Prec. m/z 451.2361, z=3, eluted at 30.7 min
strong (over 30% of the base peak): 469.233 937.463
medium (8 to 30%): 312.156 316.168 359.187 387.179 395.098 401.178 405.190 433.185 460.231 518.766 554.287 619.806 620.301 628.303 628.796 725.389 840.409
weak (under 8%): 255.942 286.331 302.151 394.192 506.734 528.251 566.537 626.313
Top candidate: LMAVPDVLDAASK, carrying a sodium ion in place of a proton (+21.982 Da) at an undetermined site (very likely, 90%)
Marked peaks: MAV internal 302.151; VPD internal 312.156; b3+ 316.168; y9-H2O++ 460.231; y9++ 469.233; y10++ 518.766; y11++ 554.287; y12++ 619.806; y6+ 626.313; y7+ 725.389; y8+ 840.409; y9+ 937.463

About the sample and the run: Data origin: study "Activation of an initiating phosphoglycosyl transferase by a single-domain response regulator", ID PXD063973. The sample was sourced from Myxococcus xanthus DK 1622. The sample: strain: DK1622 background; material: cells. The digestion used trypsin. Fragment spectra were generated by HCD and measured on Orbitrap Exploris 480.